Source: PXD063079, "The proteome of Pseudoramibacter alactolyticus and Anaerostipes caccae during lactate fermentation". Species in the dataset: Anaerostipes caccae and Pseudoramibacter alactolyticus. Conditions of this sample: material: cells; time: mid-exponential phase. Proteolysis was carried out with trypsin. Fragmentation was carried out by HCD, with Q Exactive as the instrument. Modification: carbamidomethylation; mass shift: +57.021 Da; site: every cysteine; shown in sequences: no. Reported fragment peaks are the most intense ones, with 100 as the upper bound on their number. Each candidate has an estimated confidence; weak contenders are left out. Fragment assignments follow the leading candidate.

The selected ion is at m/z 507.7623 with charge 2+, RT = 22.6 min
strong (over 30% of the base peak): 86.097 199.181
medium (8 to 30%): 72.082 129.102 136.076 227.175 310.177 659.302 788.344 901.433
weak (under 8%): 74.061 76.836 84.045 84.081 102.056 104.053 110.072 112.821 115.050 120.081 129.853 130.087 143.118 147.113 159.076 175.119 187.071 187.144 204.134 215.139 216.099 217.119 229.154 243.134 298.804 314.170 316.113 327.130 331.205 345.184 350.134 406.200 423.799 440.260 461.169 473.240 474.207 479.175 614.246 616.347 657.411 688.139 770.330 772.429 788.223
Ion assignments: 84.045: imm. E-H2O, 84.081: imm. K-NH3, 86.097: imm. L/I, 102.056: imm. E, 129.102: y1-H2O, 130.087: y1-NH3, 136.076: imm. Y, 147.113: y1, 159.076: int(EG-CO), 187.071: int(EG), 199.181: a2, 215.139: int(LE-CO), 227.175: b2, 243.134: int(LE), 310.177: y2, 316.113: int(EGE), 350.134: int(GEY), 473.240: y3, 479.175: int(EGEY), 659.302: y5, 770.330: y6-H2O, 788.344: y6, 901.433: y7
Proposed sequence: LLEGEYYK
Assignment confidence: confident
Next best: n/a
PTMs: none | Chemical formula: C48H71N9O15 | Calculated mass: 1013.5070 Da | Precursor mass error: +3.0 ppm | From protein: Beta sliding clamp (dnaN, B0MGR3) | Residues: 236-243 | Neutral mass: 1013.510 Da